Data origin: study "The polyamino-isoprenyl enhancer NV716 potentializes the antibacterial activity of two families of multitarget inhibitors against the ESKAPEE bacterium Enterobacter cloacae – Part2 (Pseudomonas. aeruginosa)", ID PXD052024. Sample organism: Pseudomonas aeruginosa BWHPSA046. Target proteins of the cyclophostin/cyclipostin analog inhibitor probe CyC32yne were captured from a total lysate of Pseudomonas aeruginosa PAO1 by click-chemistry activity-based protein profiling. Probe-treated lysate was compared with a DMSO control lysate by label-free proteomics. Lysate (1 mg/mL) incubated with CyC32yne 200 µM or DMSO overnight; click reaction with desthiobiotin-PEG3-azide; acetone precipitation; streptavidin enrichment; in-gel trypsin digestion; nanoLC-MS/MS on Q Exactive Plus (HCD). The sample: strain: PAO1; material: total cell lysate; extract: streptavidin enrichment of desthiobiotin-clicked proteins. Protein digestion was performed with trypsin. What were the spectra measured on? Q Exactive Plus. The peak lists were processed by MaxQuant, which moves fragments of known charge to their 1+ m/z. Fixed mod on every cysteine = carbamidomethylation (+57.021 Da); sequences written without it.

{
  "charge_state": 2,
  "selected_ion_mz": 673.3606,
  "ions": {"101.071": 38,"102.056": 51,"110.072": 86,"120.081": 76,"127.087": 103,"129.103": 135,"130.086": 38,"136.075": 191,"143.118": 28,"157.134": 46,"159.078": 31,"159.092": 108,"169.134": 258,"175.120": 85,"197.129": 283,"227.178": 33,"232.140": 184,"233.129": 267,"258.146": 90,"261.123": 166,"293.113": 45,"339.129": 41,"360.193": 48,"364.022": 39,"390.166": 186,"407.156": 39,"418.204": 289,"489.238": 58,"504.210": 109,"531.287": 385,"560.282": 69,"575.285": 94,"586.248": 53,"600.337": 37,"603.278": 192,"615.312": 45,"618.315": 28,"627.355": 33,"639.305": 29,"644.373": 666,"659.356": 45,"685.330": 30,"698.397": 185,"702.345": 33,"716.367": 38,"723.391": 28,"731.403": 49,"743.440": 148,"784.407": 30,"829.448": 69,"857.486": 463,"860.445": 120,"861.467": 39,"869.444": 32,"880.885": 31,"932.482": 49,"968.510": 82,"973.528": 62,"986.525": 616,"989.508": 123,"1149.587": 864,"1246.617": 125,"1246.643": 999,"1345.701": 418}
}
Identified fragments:
y1 175.12
y2 232.14
y4 418.20
y5 531.29
y6 644.37
y7 743.44
y8 857.49
y9 986.53
y10 1149.59
y11 1246.64
b2 197.13
b3 360.19
b4 489.24
b5 603.28
b6 702.35
y11-NH3++ 615.31
b5-NH3 586.25
b9-NH3 968.51
a2 169.13
a5 575.29
internal PY-CO 233.13
internal PY 261.12
internal YE 293.11
internal PYE 390.17
internal YEN 407.16
internal PYEN 504.21
imm(E) 102.06
imm(Y) 136.08
Possible peptides:
* VPYENVILGEGR: 99%
PTMs: none
Elemental formula: C60H96N16O19
Explained intensity: 73%